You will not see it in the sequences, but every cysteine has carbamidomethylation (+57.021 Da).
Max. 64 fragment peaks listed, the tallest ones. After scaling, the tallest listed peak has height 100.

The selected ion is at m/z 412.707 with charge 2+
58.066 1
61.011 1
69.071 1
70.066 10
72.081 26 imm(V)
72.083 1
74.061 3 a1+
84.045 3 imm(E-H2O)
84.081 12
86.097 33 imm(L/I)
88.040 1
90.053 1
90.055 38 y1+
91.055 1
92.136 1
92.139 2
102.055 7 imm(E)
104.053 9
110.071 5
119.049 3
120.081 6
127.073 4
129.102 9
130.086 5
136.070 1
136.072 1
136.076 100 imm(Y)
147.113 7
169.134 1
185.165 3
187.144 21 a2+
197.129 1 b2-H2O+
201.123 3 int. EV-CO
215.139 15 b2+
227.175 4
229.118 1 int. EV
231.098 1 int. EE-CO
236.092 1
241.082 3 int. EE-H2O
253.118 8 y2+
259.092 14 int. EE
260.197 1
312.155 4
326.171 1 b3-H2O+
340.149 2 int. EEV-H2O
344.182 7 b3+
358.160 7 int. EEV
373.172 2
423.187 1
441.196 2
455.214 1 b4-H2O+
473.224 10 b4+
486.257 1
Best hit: TIEEVYA (confidence 0.95)
Mods: none | Chemical formula: C37H57N7O14 | Theoretical neutral mass: 823.3963 Da | Observed mass: 823.399 Da | Order not fixed by the main ion series: T1-I2

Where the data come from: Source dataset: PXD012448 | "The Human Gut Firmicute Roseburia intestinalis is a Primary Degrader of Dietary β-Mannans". Species: Roseburia intestinalis L1-82. Experimental condition: strain: L1-82; genome: PRJNA30005; medium: YCFA with 0.5% acetylated galactoglucomannan; time: mid-exponential phase. For digestion, trypsin was used. The instrument in this experiment was Q Exactive; ions were fragmented by HCD.